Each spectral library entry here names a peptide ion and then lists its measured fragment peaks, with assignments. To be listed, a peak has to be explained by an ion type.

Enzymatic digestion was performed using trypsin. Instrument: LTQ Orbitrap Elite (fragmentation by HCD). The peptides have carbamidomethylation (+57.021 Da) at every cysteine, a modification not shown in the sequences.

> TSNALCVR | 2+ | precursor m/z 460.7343
158.092 [10] y1-NH3, 161.092 [52] a2, 171.078 [4] b2-H2O,
175.119 [22] y1, 186.087 [7] NA internal, 189.087 [26] b2,
202.082 [7] SN internal, 273.120 [5] SNA internal, 274.188 [6] y2,
285.121 [5] b3-H2O, 299.170 [3] NAL internal, 303.130 [8] b3,
374.168 [5] b4, 417.192 [8] y3-NH3, 434.218 [49] y3,
451.729 [4] p-H2O 2+, 547.303 [65] y4, 618.339 [60] y5,
715.353 [13] y6-NH3, 732.383 [100] y6, 801.407 [6] y7-H2O,
802.389 [13] y7-NH3, 819.417 [23] y7
Posterior probability: 0.99

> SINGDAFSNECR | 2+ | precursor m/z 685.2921
120.081 [8] immonium F, 173.128 [100] a2, 175.120 [20] y1,
183.114 [9] b2-H2O, 201.123 [48] b2, 287.102 [12] NGD internal,
335.153 [12] y2, 358.139 [7] NGDA internal, 578.243 [17] y4,
665.269 [51] y5, 812.338 [57] y6, 883.369 [44] y7,
998.414 [18] y8, 1055.411 [41] y9, 1151.472 [8] y10-H2O,
1169.468 [61] y10
Posterior probability: 0.99

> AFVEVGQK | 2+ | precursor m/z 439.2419
120.081 [100] immonium F, 129.103 [32] y1-H2O, 130.087 [11] y1-NH3,
147.113 [17] y1, 191.118 [87] a2, 201.124 [11] VE-CO internal,
219.113 [39] b2, 229.119 [13] VE internal, 258.147 [4] y2-NH3,
275.171 [6] y2, 285.156 [4] VGQ internal, 315.168 [5] y3-NH3,
318.180 [6] b3, 332.195 [24] y3, 431.262 [32] y4,
542.293 [12] y5-H2O, 560.306 [48] y5, 659.373 [92] y6,
806.438 [5] y7
Posterior probability: 0.99

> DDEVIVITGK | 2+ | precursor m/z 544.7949
129.103 [41] y1-H2O, 147.113 [17] y1, 185.166 [16] VI-CO internal,
187.145 [37] IT-CO internal, 203.066 [25] a2, 204.134 [22] y2,
213.159 [13] VI internal, 215.139 [33] IT internal, 231.062 [74] b2,
305.182 [37] y3, 360.104 [84] b3, 418.266 [39] y4,
459.173 [22] b4, 517.340 [41] y5, 630.420 [100] y6,
729.484 [34] y7, 858.527 [14] y8
Posterior probability: 0.99

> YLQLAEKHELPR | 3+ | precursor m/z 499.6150
136.076 [100] immonium Y, 175.119 [19] y1, 249.160 [58] a2,
272.169 [12] y2, 277.156 [9] b2, 326.183 [10] y5 2+,
329.184 [9] AEK internal, 385.256 [8] y3, 390.231 [8] y6 2+,
490.277 [21] y8 2+, 514.300 [13] y4, 546.814 [27] y9 2+,
601.836 [19] y10-H2O 2+, 602.332 [54] y10-NH3 2+, 610.843 [24] y10 2+,
651.356 [29] y5, 667.389 [16] y11 2+, 779.454 [10] y6,
908.491 [9] y7, 979.540 [14] y8
Posterior probability: 0.99